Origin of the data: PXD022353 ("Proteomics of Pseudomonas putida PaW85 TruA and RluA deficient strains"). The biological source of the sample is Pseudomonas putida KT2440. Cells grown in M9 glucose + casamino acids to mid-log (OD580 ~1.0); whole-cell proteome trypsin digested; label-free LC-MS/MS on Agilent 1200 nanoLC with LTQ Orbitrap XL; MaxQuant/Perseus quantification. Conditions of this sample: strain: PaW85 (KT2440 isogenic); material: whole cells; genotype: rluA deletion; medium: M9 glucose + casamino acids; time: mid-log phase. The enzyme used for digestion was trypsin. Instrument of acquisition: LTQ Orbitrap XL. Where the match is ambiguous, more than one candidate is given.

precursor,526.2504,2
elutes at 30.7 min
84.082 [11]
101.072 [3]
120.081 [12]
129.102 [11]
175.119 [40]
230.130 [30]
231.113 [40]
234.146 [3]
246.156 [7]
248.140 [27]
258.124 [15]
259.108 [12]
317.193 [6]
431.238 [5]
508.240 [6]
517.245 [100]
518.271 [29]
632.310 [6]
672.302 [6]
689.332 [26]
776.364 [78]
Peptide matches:
  QFSGNSNAAR | 99%
Modified residues: none
Chemical formula: C42H66N16O16
Calculated monoisotopic mass: 1050.4843 Da
From protein: Flagellar motor switch protein FliG (fliG, Q88ET5)
Protein positions: 188-197
Species: Pseudomonas putida
Stretches of unproven order: Q1-F2
Assignments:
101.072  a1
120.081  F immonium
175.119  y1
246.156  y2
248.140  a2
258.124  b2-H2O
259.108  b2-NH3
317.193  y3
431.238  y4
517.245  parent-H2O++
518.271  y5
632.310  y6
672.302  y7-NH3
689.332  y7
776.364  y8